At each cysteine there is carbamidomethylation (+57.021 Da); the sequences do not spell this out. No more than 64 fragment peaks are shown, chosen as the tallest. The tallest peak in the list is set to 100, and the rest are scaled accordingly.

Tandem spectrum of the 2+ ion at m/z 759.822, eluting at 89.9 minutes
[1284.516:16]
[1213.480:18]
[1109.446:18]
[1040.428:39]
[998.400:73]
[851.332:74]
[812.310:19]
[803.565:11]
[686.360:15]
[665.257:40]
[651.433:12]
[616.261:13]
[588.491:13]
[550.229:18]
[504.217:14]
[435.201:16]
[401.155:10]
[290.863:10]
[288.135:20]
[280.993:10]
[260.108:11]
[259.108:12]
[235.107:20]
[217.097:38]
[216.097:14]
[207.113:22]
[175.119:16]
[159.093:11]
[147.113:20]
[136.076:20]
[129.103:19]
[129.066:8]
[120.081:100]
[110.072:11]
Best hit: FSASQFWDDCQK
Confidence in the match: 0.99
Modified residues: only the fixed ones | Molecular formula: C67H91N17O22S | Calculated mass: 1517.6245 Da | Matched intensity: 71% | Cleavages seen: 8 of 11 | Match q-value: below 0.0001 | Protein match: Long-chain fatty acid transport protein 3 (Slc27a3, O88561) | Protein positions: 339-350 | Species: Mus musculus | Measured neutral mass: 1517.629 Da | Residues whose order the peaks leave open: F1-S2, S4-Q5, C10-Q11
Fragment annotation: 120.08 [imm. F], 851.33 [y6], 998.40 [y7], 665.26 [y5], 217.10 [b2-H2O], 207.11 [a2], 147.11 [y1], 288.14 [b3-H2O], 235.11 [b2], 129.10 [y1-H2O], 550.23 [y4], 1109.45 [y8-NH3], 1213.48 [y9], 435.20 [y3], 1284.52 [y10], 216.10 [int SQ], 504.22 [b5-NH3], 159.09 [imm. W]

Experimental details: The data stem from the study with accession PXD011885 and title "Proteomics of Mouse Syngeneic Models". The sample is from Mus musculus. Sample details: strain: EMT6; tumor type: breast cancer; extract: membrane-enriched fraction. Proteolytic enzyme: trypsin. Acquisition: HCD on Q Exactive.